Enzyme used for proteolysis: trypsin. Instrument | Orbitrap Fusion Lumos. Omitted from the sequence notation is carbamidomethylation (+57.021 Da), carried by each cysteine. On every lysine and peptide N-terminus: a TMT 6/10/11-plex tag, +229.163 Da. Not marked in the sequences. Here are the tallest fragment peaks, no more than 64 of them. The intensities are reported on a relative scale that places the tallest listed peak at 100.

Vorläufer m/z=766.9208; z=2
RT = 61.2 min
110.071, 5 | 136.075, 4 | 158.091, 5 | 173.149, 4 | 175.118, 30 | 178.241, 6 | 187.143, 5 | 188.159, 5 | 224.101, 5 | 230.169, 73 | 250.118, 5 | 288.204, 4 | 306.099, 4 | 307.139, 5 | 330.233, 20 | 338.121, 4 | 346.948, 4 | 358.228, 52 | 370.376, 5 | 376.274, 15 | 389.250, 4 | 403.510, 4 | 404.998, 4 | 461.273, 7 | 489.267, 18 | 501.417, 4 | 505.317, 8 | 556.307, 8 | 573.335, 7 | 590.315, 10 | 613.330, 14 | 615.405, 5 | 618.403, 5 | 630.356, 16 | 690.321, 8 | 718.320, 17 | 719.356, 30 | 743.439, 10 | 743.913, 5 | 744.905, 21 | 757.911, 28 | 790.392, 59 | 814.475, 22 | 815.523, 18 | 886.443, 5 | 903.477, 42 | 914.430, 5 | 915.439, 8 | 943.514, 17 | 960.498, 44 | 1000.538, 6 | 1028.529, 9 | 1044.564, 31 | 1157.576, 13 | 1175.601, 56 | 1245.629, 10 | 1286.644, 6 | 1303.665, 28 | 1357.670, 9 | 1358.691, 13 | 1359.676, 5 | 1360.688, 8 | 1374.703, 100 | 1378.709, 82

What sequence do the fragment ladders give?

A precursor at m/z 766.9208 with charge 2+ means a neutral mass of 1531.827 Da.

y series, C-terminal end first, starting from the mass of water plus a proton (19.018):
y1 175.118: +156.100 = R
y2 288.204: +113.086 = L/I
y3 389.250: +101.046 = T
y5 573.335: +184.085 = maybe P + S; order not shown
y6 630.356: +57.021 = G
y7 743.439: +113.083 = L/I
y8 814.475: +71.036 = A
y9 943.514: +129.039 = E
y10 1044.564: +101.050 = T
y11 1175.601: +131.037 = M
Going from the last y ion to the whole peptide (MH+): 357.23 = Q with the terminal +229.16

In the b series, reading runs from the N-terminus and begins at a proton (1.007):
b1 358.228: +357.221 = Q with the terminal +229.16
b2 489.267: +131.039 = M
b3 590.315: +101.048 = T
b4 719.356: +129.041 = E
b5 790.392: +71.036 = A
b6 903.477: +113.085 = L/I
b7 960.498: +57.021 = G
b(n) 1245.629: +285.131 = maybe E + R, or V + W; order not shown
Going from the last b ion to the whole peptide (MH+ minus water): 269.19 = maybe L/I + R; order not shown

Partial sequence: QMTEALG<gap 184.085>TLR. I and L are not distinguished.

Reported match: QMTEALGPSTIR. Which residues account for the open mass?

Gap 184.085 -> PS (184.085)
The whole peptide comes to 1531.823 Da, against 1531.827 measured.

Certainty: 99%
Labelled peaks: y1-NH3+ = 158.091; y1+ = 175.118; tag ion = 230.169; y2+ = 288.204; a1+ = 330.233; b1+ = 358.228; y3+ = 389.250; a2+ = 461.273; b2+ = 489.267; y5-NH3+ = 556.307; y5+ = 573.335; b3+ = 590.315; y6-NH3+ = 613.330; y6+ = 630.356; b4+ = 719.356; y7+ = 743.439; p-H2O++ = 757.911; b5+ = 790.392; y8+ = 814.475; b6-NH3+ = 886.443; b6+ = 903.477; y9+ = 943.514; b7+ = 960.498; y10+ = 1044.564; y11+ = 1175.601; b10+ = 1245.629